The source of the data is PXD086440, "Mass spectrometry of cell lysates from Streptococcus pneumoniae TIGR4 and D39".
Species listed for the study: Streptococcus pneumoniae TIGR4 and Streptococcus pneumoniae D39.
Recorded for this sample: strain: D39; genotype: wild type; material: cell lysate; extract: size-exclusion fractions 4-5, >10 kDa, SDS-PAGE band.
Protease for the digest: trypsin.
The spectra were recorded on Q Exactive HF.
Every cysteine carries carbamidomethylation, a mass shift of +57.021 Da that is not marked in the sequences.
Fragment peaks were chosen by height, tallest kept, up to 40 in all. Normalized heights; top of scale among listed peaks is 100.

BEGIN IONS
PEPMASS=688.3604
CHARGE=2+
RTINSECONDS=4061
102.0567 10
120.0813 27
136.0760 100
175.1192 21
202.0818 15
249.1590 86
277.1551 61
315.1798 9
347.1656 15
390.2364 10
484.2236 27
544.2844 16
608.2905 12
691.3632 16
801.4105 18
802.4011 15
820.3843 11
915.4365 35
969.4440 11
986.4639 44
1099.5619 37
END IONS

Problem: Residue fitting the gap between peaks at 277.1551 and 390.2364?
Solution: The separation is 113.0813, consistent with leucine or isoleucine (L/I) at residue mass 113.0841.

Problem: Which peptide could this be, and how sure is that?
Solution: YLLANGFLHGDR [99%]

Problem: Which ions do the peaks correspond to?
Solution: Y immonium 136.0760; a2 249.1590; b2 277.1551; y9 986.4639; y10 1099.5619; y8 915.4365; F immonium 120.0813; y4 484.2236; y1 175.1192; y7 801.4105; y3 347.1656; y9-17 969.4440; b3 390.2364

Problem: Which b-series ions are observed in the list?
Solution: b2 and b3.